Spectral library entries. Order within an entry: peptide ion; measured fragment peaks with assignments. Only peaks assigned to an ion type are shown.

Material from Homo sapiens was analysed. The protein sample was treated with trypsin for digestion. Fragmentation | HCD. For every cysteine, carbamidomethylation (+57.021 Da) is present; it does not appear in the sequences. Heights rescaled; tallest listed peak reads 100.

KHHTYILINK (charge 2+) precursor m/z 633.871
-----
• 1001.583=100% (y8)
• 569.827=87% (y9(2+))
• 261.157=71% (y2)
• 129.103=69% (y1-H2O)
• 864.526=49% (y7)
• 266.162=45% (b2)
• 625.362=43% (parent-NH3(2+))
• 893.503=26% (b7)
• 110.072=25% (immonium H)
• 374.242=24% (y3)
• 561.318=22% (y9-NH3(2+))
• 1006.579=19% (b8)
• 275.126=17% (int. HH)
• 147.114=15% (y1)
• 130.087=8% (y1-NH3)
-----
Est. probability: 99%

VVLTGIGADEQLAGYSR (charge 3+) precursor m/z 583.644
-----
• 553.273=100% (y5)
• 482.236=80% (y4)
• 666.357=41% (y6)
• 1083.568=27% (b11)
• 199.144=24% (b2)
• 171.149=18% (a2)
• 794.414=11% (y7)
• 1166.547=9% (y11)
• 425.215=9% (y3)
• 373.136=9% (int. DEQ)
• 775.895=9% (y15(2+))
• 136.076=9% (immonium Y)
• 826.466=8% (b9)
• 262.151=8% (y2)
• 312.229=7% (b3)
• 245.076=7% (int. DE)
• 413.275=7% (b4)
• 955.512=6% (b10)
• 470.301=6% (b5)
• 1065.568=6% (b11-H2O)
• 388.705=6% (y7-H2O(2+))
• 719.353=5% (y14(2+))
• 1038.484=5% (y9)
• 175.119=4% (y1)
• 711.441=4% (b8)
• 244.093=4% (int. GAD)
-----
Est. probability: 99%